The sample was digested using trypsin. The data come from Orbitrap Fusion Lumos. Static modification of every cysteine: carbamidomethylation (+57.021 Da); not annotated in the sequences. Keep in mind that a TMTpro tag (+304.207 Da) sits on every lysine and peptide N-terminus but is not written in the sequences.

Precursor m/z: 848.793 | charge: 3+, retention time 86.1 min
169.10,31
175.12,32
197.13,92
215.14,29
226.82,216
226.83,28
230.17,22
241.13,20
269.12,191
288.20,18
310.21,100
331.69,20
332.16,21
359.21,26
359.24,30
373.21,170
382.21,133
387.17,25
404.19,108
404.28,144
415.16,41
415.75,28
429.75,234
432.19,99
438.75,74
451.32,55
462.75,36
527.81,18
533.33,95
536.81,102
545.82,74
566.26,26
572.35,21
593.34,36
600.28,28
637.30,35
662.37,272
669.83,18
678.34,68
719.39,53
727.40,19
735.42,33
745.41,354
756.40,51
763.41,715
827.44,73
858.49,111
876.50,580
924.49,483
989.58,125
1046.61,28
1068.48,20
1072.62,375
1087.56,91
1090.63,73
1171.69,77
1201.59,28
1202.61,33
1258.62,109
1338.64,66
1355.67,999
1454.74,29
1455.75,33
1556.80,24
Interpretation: VEETLLTVPGNYPAYYAAIR 0.99
PTMs: only the fixed ones
Bonds covered: 18 of 19
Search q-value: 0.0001
Observed mass: 2543.357 Da
Order not shown by the fragments: Y16-A17
Identified fragments:
169.10	PA internal
175.12	y1
197.13	VP internal
215.14	TL internal
269.12	PGN internal
288.20	y2
332.16	YPA internal
359.24	y3
404.28	b1
432.19	PGNY internal
462.75	y8++
533.33	b2
566.26	PAYYA internal
593.34	y5
600.28	PGNYPA internal
637.30	PAYYAA internal
662.37	b3
669.83	y12-NH3++
678.34	y12++
735.42	a4
745.41	b4-H2O
756.40	y6
763.41	b4
827.44	y7
858.49	b5-H2O
876.50	b5
924.49	y8
989.58	b6
1072.62	b7-H2O
1087.56	y9
1090.63	b7
1171.69	b8-H2O
1201.59	y10
1202.61	y10 13C
1258.62	y11
1338.64	y12-NH3
1355.67	y12
1454.74	y13
1455.75	y13 13C